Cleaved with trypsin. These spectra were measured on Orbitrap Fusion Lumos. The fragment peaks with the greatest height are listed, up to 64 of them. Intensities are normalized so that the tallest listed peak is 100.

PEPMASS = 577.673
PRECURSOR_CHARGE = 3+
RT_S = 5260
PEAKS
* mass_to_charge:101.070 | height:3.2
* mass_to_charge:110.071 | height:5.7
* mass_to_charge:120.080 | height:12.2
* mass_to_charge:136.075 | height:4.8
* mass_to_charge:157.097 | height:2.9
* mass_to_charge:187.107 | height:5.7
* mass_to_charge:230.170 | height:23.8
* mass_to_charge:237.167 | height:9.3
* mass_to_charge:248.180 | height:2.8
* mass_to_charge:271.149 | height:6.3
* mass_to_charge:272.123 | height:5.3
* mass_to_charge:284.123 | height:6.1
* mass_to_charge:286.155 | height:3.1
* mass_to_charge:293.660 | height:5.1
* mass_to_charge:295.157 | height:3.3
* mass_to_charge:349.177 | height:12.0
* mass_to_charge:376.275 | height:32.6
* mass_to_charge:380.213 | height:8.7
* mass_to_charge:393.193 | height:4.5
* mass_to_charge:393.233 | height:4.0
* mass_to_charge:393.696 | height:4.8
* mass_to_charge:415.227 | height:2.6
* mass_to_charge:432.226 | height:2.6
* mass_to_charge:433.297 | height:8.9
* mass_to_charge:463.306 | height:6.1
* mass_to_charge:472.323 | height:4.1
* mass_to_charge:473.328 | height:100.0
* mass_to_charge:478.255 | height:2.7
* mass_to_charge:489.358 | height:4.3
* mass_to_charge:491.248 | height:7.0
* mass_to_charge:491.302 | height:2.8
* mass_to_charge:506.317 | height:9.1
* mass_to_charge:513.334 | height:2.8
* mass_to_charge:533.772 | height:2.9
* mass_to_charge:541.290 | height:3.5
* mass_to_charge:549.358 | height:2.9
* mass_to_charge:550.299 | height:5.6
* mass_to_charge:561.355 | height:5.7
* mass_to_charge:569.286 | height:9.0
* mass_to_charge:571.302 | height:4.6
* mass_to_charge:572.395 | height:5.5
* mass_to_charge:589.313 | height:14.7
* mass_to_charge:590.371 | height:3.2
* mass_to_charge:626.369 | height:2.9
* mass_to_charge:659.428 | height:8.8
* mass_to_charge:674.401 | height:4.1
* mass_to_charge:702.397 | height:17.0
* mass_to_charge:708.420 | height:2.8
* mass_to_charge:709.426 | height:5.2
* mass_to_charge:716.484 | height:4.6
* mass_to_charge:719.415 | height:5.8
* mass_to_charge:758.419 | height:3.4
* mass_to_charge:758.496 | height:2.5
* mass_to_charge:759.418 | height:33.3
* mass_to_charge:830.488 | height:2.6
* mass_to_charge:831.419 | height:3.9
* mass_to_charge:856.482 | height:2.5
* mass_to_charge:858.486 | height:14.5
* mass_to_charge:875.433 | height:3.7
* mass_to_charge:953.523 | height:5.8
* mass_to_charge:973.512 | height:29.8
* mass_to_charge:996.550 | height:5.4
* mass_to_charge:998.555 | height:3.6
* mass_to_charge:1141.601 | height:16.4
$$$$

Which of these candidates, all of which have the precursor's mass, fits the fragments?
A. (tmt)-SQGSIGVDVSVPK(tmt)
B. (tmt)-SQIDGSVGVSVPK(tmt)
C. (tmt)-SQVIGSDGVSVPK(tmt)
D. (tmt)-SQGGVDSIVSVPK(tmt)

Candidate A: (tmt)-SQGSIGVDVSVPK(tmt). Matched ions (b and y): 11 for A, 7 for B, 7 for C and 7 for D.

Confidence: almost certain
Marked peaks: 101.070 imm(Q), 157.097 int. GV, 187.107 int. VS, 230.170 whole tag, 237.167 y2²⁺, 272.123 int. GVD, 376.275 y1, 473.328 y2, 571.302 b4-H2O, 572.395 y3, 589.313 b4, 659.428 y4, 674.401 a5, 702.397 b5, 758.496 y5, 759.418 b6, 830.488 a7, 858.486 b7, 973.512 b8, 1141.601 b10-H2O